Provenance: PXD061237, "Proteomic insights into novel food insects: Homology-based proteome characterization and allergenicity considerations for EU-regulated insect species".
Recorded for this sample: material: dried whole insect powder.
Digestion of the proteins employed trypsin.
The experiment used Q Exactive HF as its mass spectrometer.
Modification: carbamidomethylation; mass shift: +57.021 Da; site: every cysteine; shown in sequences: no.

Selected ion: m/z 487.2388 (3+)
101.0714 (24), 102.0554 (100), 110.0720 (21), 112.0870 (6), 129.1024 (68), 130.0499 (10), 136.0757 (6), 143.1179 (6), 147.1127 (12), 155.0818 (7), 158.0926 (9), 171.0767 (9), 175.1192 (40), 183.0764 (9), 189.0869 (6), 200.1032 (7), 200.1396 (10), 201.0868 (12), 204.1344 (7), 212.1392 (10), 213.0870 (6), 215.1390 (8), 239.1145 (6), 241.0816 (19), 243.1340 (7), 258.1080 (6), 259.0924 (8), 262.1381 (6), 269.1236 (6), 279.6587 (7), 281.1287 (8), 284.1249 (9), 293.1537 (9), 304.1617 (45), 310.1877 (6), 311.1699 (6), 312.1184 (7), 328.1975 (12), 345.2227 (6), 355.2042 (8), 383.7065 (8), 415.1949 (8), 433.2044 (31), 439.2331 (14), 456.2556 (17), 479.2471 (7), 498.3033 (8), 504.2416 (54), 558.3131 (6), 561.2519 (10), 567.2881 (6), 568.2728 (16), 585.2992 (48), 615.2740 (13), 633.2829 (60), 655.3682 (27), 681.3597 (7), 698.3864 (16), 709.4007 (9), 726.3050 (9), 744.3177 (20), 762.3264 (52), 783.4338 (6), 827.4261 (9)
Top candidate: KAQQELEEAEER (99%)
Modifications: none
Molecular formula: C59H98N18O25
Mass error: -0.3 ppm
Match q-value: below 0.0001
Peak identities:
175.1192 y1
304.1617 y2
433.2044 y3
504.2416 y4
633.2829 y5
762.3264 y6
200.1396 b2
328.1975 b3
456.2556 b4
585.2992 b5
293.1537 b5 2+
698.3864 b6
827.4261 b7
158.0926 y1-NH3
415.1949 y3-H2O
615.2740 y5-H2O
744.3177 y6-H2O
310.1877 b3-H2O
311.1699 b3-NH3
439.2331 b4-NH3
567.2881 b5-H2O
568.2728 b5-NH3
681.3597 b6-NH3
183.0764 internal EA-H2O
200.1032 internal AQ
201.0868 internal EA
215.1390 internal EL-CO
241.0816 internal EE-H2O
243.1340 internal EL
258.1080 internal QE
259.0924 internal EE
101.0714 immonium Q
102.0554 immonium E
112.0870 immonium R-NH3